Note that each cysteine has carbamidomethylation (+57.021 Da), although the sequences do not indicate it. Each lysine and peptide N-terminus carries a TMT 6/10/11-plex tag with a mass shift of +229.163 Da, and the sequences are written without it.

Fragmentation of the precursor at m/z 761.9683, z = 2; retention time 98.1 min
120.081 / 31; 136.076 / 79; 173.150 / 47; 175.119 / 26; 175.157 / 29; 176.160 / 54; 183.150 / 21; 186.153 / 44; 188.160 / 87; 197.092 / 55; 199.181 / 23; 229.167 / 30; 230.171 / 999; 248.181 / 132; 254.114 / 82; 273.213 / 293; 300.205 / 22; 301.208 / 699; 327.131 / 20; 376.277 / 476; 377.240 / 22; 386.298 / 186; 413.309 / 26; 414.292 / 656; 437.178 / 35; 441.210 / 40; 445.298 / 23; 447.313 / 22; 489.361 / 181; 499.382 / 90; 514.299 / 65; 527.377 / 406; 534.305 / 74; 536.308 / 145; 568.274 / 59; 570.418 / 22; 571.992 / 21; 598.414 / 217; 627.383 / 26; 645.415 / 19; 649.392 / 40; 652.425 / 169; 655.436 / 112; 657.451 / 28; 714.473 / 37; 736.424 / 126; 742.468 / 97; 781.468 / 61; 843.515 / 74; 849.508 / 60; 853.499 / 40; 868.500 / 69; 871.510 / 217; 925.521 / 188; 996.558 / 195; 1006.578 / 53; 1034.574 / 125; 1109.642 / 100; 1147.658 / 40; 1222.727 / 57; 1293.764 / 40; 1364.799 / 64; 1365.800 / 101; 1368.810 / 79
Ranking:
  ALLAGSEYLK, 99%
Mods: only the fixed ones; Calculated monoisotopic mass: 1521.9172 Da; Precursor error: +3.2 ppm; Explained intensity: 77%; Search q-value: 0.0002; Protein: Eukaryotic translation initiation factor 3 subunit D (Eif3d, O70194); Protein positions: 439-448; Taxon: Mus musculus; Order taken from the database: none
Identified fragments: 230.171 (cleaved tag); 301.208 (b(1)); 414.292 (b(2)); 376.277 (y(1)); 527.377 (b(3)); 273.213 (a(1)); 871.510 (b(7)); 598.414 (b(4)); 996.558 (y(7)); 925.521 (y(6)); 386.298 (a(2)); 489.361 (y(2)); 652.425 (y(3)); 1034.574 (b(8)); 655.436 (b(5)); 1109.642 (y(8)); 742.468 (b(6)); 499.382 (a(3)); 136.076 (Y immonium); 843.515 (a(7)); 868.500 (y(5)); 781.468 (y(4)); 1222.727 (y(9)); 1006.578 (a(8)); 1147.658 (b(9)); 853.499 (b(7)-18); 714.473 (a(6)); 570.418 (a(4))

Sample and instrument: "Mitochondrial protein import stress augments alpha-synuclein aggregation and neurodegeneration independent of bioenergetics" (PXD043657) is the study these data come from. The sample was prepared from Mus musculus. Triton X-100 insoluble spinal cord fraction, EasyPep trypsin/Lys-C digestion, TMT labelling, pooled, high-pH reversed-phase fractionation into 8 fractions, 135 min nanoLC gradient, Orbitrap Fusion Lumos, MS2 at 50k resolution. The sample: material: spinal cord, Triton X-100 insoluble fraction; extract: 0.5% Triton X-100 insoluble fraction. Enzyme: trypsin. Instrument used: Orbitrap Fusion Lumos.